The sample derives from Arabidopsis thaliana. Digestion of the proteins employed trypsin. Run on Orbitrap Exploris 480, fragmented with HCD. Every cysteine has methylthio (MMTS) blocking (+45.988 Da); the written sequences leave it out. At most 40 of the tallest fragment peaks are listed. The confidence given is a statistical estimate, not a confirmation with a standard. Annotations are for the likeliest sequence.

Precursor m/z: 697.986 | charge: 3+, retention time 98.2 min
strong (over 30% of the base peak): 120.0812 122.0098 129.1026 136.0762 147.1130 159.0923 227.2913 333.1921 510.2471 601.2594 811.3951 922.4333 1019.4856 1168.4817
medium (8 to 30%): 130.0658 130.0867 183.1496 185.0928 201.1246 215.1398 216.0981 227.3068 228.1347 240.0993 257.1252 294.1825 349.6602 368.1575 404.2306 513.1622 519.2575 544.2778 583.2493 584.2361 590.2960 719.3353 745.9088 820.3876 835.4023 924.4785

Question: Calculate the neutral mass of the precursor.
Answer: That works out to 2090.936 Da: (m/z − 1.00728) × 3.

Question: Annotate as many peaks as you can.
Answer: 147.1130 is y1 +K, 294.1825 is y2 +F, 544.2778 is y4 +SY, 835.4023 is y6 +YQ, 922.4333 is y7 +S, 1019.4856 is y8 +P, 510.2471 is y8²⁺, 1168.4817 is y9 +C, 216.0981 is b2 +SQ, 601.2594 is b5 +QQE, 811.3951 is b7 +PL, 924.4785 is b8 +L, 129.1026 is y1-H2O, 130.0867 is y1-NH3, 583.2493 is b5-H2O, 584.2361 is b5-NH3, 185.0928 is internal-PS, 257.1252 is internal-QQ, 120.0812 is Imm-F, 136.0762 is Imm-Y

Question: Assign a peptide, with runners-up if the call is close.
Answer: SQQQEPLLCPSYQSYFK - 99%

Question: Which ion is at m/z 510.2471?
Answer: For m/z 510.2471, the assignment is y8²⁺: the last 8 residues (PSYQSYFK), charge 2+.